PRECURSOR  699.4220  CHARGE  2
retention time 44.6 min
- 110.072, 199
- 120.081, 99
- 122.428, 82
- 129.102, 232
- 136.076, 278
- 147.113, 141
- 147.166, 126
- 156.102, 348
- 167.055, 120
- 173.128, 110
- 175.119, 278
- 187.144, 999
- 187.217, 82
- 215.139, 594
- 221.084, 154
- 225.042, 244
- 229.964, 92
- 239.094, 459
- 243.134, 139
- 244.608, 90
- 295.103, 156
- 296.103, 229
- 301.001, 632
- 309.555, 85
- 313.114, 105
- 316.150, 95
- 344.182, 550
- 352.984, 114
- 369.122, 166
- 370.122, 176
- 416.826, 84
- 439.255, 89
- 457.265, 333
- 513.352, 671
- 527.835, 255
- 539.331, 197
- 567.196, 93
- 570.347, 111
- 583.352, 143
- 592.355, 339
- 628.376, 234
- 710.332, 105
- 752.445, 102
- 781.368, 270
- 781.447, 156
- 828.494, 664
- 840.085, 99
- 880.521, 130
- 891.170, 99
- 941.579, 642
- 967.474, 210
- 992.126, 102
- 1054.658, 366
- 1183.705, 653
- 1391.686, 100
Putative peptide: TIELLK(+72.02)DPIKR
ID confidence: 90%
Chemical formula: C63H112N16O19
Calculated monoisotopic mass: 1396.8290 Da
Intensity explained: 53%
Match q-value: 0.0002
From protein: Phosphoglycerate kinase (LOC113211422, A0A6J1T4L8)
Protein positions: 318-328
Neutral mass: 1396.829 Da
Stretches of unproven order: T1-I2, P8-K10
Marked peaks: 187.14 a2; 513.35 y4; 828.49 y6; 1183.71 y9; 941.58 y7; 215.14 b2; 344.18 b3; 1054.66 y8; 592.36 y9(2+); 457.27 b4; 175.12 y1; 527.84 y8(2+); 628.38 y5; 583.35 y9-H2O(2+); 243.13 internal IE; 570.35 b5; 316.15 internal K(+72.02)D; 439.26 b4-H2O

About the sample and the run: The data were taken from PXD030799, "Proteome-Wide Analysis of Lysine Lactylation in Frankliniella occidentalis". The sample originates from Frankliniella sp. BIOUG14947-G11. Sample details: material: whole insect; extract: anti-lactyllysine immunoaffinity enrichment. Proteins were subjected to digestion with trypsin. Spectra were recorded on Q Exactive HF using HCD fragmentation.